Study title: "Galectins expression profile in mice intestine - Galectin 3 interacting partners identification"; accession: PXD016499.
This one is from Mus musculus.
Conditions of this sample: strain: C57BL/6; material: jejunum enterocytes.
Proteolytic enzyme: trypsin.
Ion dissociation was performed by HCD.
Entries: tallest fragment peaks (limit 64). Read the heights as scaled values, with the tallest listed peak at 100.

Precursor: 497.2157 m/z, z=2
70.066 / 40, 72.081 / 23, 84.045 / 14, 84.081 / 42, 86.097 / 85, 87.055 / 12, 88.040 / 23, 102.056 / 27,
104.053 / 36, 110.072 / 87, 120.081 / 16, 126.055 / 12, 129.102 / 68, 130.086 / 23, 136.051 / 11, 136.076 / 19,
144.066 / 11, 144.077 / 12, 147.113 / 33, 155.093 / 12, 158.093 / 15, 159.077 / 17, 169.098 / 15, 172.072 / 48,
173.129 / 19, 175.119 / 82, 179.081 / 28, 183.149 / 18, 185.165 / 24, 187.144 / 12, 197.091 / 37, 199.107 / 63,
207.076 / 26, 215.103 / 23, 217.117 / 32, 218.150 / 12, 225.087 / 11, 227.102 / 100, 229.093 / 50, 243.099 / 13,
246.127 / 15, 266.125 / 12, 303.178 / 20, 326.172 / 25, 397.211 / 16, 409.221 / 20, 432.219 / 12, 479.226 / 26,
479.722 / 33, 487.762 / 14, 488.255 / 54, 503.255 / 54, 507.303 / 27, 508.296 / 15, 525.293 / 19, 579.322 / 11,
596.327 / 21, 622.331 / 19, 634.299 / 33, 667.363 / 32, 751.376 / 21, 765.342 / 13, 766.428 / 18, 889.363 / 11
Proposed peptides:
- NGGMMAEGAR, probability 99%
Mods: none
Calculated mass: 992.4168 Da
Mass error: +0.1 ppm
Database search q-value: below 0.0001
Protein: Translational activator of cytochrome c oxidase 1 (Taco1, Q8K0Z7)
Residues: 168-177
Neutral mass: 992.417 Da
Assigned peaks: {"Imm-E-H2O": 84.045, "a(1)": 87.055, "Imm-E": 102.056, "Imm-M": 104.053, "a(2)": 144.077, "y(1)-NH3": 158.093, "b(2)": 172.072, "y(1)": 175.119, "b(3)": 229.093, "y(3)": 303.178, "y(4)": 432.219, "y(5)": 503.255, "y(6)": 634.299, "y(7)": 765.342}